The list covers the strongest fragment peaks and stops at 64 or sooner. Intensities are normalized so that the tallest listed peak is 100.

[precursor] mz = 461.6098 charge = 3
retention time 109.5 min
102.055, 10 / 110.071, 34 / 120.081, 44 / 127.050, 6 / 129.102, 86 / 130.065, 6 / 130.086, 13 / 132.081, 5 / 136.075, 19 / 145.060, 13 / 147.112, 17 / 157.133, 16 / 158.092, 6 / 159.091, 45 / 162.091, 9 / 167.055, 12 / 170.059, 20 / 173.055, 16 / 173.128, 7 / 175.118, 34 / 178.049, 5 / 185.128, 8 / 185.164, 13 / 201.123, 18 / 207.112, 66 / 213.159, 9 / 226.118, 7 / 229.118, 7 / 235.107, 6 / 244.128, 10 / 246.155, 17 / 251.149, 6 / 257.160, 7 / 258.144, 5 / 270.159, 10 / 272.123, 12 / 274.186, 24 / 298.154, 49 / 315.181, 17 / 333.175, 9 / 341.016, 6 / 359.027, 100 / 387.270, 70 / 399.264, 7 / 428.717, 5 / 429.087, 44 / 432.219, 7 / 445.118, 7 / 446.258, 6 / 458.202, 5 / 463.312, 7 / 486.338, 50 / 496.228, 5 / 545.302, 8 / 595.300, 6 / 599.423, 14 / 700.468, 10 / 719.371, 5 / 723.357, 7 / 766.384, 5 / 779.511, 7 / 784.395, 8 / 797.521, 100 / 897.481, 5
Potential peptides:
1. DGVWKPTLVLVR: 0.99
Modifications: none; Elemental formula: C65H107N17O16; Calculated monoisotopic mass: 1381.8082 Da; Precursor mass error: -0.4 ppm; Bonds covered: 10 of 11; Observed mass: 1381.808 Da; Order not shown by the fragments: D1-G2
What each peak is: 145.060 (a2), 158.092 (y1-17), 159.091 (Imm-W), 173.055 (b2), 175.118 (y1), 244.128 (a3), 257.160 (y2-17), 272.123 (b3), 274.186 (y2), 333.175 (b6-18^2+), 387.270 (y3), 399.264 (y7^2+), 458.202 (b4), 463.312 (y8^2+), 486.338 (y4), 599.423 (y5), 700.468 (y6), 766.384 (b7-18), 779.511 (y7-18), 784.395 (b7), 797.521 (y7), 897.481 (b8)

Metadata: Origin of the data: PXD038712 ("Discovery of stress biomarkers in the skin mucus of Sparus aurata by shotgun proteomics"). This one is from Sparus aurata. Digestion was done with trypsin. The data come from Q Exactive.